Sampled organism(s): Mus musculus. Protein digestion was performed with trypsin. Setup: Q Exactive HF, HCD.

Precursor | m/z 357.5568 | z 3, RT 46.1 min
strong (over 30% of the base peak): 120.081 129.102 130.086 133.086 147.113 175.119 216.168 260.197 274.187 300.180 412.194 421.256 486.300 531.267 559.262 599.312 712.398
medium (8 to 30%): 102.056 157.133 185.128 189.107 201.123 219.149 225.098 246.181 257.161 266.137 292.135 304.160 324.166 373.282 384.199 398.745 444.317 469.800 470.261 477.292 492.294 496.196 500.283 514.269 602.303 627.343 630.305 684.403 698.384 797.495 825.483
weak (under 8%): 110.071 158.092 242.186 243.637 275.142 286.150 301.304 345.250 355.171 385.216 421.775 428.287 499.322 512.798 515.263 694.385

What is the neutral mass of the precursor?
Evaluating 3 × (m/z − 1.00728) gives 1069.649 Da.

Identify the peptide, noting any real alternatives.
VEREIAILK
Confidence: 99%
Also possible: none

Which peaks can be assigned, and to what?
147.113 -> y1; 129.102 -> y1-H2O; 130.086 -> y1-NH3; 260.197 -> y2; 486.300 -> y8 2+; 514.269 -> b4; 444.317 -> y4; 698.384 -> b6; 477.292 -> y8-H2O 2+; 201.123 -> a2; 627.343 -> b5; 373.282 -> y3; 102.056 -> imm(E); 242.186 -> y2-H2O; 385.216 -> b3; 421.775 -> y7 2+

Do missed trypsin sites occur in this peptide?
It contains 1, located after R3.

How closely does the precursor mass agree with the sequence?
Theory gives m/z 357.5571; the error is then -0.9 ppm.

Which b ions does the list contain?
b3, b4, b5 and b6.